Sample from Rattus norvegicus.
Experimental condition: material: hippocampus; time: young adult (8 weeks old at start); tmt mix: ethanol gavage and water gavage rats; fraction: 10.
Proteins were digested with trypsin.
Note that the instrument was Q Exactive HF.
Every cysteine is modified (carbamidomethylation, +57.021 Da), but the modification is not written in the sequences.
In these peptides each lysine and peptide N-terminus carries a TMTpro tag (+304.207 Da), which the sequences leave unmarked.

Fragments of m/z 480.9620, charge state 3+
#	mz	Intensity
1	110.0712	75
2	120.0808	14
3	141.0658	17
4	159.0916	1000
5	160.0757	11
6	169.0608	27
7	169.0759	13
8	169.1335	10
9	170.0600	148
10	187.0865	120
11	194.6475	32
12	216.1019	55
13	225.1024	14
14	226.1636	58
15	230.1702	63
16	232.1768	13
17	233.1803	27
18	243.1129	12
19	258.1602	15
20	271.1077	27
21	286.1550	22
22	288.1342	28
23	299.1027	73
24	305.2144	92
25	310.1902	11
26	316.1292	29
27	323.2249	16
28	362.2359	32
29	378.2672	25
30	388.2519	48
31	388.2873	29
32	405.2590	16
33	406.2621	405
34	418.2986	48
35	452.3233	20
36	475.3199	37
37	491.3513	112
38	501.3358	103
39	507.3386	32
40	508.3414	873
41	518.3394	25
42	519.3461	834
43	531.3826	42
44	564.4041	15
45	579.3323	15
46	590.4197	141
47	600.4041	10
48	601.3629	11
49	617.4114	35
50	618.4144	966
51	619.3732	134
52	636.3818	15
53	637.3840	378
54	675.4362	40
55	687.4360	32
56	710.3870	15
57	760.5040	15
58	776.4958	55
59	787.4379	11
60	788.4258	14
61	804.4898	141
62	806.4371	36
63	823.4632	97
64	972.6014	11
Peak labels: y1++ (226.1636), y2 (508.3414), y3 (637.3840), y4 (823.4632), b1 (406.2621), b2 (519.3461), b3 (618.4144), b4 (804.4898), y3-H2O (619.3732), y3-H2O++ (310.1902), y4-NH3 (806.4371), b2-H2O (501.3358), b3-H2O (600.4041), a1 (378.2672), a2 (491.3513), a3 (590.4197), a4 (776.4958), int VW-CO (258.1602), int VW (286.1550), int WE-CO (288.1342), int WE (316.1292), Imm-W (159.0916), cleaved tag (305.2144)
Peptide call: TIVWEGK (confidence 0.99)
Elemental formula: C55[13C]14H111N11[15N]4O17; Mass error: +0.6 ppm; Matched intensity: 81%; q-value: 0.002; Species: Rattus norvegicus; Precursor neutral mass: 1439.864 Da; Stretches of unproven order: none